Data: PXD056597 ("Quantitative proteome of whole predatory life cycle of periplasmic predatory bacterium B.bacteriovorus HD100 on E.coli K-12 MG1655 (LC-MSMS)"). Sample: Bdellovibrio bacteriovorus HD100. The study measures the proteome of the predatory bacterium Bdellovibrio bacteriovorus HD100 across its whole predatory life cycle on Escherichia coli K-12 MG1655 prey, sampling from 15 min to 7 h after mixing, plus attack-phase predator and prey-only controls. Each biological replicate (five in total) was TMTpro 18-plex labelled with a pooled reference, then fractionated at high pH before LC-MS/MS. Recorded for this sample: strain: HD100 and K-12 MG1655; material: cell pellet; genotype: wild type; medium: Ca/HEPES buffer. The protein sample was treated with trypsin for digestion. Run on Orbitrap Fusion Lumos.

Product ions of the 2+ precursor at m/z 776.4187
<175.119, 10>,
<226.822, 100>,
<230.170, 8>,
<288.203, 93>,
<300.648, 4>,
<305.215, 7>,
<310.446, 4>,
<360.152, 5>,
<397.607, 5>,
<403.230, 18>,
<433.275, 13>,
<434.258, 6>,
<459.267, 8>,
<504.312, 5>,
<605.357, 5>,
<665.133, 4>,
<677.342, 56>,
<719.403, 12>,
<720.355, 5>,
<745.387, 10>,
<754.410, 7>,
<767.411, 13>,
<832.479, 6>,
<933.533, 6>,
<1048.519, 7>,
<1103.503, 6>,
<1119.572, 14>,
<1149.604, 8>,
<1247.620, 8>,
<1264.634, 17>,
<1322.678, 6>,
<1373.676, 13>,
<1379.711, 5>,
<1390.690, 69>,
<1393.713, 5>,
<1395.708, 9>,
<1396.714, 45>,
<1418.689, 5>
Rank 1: [TMTpro]-QANTITTDDLR, probability 99%
Molecular formula: C58[13C]7H111N17[15N]2O24; Calculated monoisotopic mass: 1550.8225 Da; Error: +0.2 ppm; Intensity explained: 38%; Bonds covered: 8 of 10; Protein: Uncharacterized protein (Bd1517, Q6MMV6); Measured neutral mass: 1550.823 Da; Order taken from the database: N3-T4, T7-D8
Fragment matches: y1 175.12 | y2 288.20 | cleaved tag 305.22 | y3 403.23 | b1 433.28 | b2 504.31 | b4 719.40 | y6 720.36 | prec-18(2+) 767.41 | b5 832.48 | b6 933.53 | y9 1048.52 | y10 1119.57 | b8 1149.60 | b9-17 1247.62 | b9 1264.63